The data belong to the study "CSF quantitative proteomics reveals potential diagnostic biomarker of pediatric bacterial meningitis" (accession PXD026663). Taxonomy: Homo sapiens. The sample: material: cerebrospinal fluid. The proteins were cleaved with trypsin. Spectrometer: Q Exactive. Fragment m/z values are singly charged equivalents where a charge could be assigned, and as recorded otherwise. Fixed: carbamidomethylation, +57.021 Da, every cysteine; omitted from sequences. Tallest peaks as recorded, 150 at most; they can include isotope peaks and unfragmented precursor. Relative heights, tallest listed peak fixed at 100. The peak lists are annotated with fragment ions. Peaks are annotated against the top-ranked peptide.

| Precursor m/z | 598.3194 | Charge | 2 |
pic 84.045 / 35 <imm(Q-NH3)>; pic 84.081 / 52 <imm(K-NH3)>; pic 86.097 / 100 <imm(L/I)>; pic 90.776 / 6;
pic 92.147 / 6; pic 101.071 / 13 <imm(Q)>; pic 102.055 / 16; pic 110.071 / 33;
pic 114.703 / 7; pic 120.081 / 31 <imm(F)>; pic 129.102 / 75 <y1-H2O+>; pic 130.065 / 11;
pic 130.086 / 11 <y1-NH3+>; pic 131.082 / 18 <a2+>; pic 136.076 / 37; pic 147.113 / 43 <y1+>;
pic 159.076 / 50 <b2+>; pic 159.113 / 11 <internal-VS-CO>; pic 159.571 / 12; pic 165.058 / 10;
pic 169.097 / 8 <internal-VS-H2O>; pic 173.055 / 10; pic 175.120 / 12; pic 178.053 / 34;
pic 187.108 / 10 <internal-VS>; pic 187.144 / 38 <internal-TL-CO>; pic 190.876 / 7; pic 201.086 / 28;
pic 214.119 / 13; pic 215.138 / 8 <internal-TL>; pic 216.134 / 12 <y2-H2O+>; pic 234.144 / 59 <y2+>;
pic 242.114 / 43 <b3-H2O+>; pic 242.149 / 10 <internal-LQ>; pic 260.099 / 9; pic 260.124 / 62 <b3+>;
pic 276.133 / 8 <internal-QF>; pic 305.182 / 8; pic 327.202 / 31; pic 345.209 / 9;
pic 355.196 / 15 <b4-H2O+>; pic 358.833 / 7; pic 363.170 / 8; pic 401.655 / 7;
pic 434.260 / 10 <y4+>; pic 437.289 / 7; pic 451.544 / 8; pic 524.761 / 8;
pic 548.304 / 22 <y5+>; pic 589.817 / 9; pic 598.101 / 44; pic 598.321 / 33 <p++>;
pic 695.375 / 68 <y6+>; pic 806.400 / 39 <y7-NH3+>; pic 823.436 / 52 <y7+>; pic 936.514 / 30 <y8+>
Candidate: TGTLQFNTVSK
P(correct): 0.99
Other possibilities: none
Mods: none | Formula: C52H86N14O18 | Share of listed intensity explained: 71% | Backbone bonds with an ion: 8 of 10 | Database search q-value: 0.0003 | Source protein: Junctional adhesion molecule B (JAM2, P57087) | Taxon: Homo sapiens | Observed mass: 1194.624 Da